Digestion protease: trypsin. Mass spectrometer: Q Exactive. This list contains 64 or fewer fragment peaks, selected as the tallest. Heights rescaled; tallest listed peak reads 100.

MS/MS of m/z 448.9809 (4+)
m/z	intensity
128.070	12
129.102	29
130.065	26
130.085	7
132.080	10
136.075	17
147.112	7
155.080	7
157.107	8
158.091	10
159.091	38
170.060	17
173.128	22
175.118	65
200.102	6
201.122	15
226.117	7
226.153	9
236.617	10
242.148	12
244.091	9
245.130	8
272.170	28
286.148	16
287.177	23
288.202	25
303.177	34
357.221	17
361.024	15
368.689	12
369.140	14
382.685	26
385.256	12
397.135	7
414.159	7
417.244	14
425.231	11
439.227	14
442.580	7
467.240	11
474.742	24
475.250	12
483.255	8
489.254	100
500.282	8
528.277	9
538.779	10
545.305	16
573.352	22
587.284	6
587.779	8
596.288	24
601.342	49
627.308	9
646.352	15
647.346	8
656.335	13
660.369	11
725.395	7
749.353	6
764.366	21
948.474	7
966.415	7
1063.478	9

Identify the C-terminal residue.
That is arginine (R).

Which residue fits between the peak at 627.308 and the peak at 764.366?
For a gap of 137.058, the match is histidine (H), with residue mass 137.059.

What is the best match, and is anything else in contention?
KPGATGDHLAQDIWQR [near certain, 99%]

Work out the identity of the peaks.
- 489.254: y3
- 175.118: y1
- 159.091: imm W
- 303.177: y2
- 382.685: b8^2
- 474.742: b10^2
- 596.288: b12^2
- 764.366: b8
- 286.148: y2-17
- 439.227: b9^2
- 236.617: y3-17^2
- 538.779: b11^2
- 158.091: y1-17
- 226.153: b2
- 244.091: QD internal
- 627.308: b7
- 245.130: y3^2
- 587.779: b12-17^2
- 157.107: y1-18
- 155.080: PG internal
- 226.117: PGA internal
- 948.474: b10
- 587.284: b12-18^2
- 200.102: AQ internal

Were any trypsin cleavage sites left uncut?
Missed sites: 0.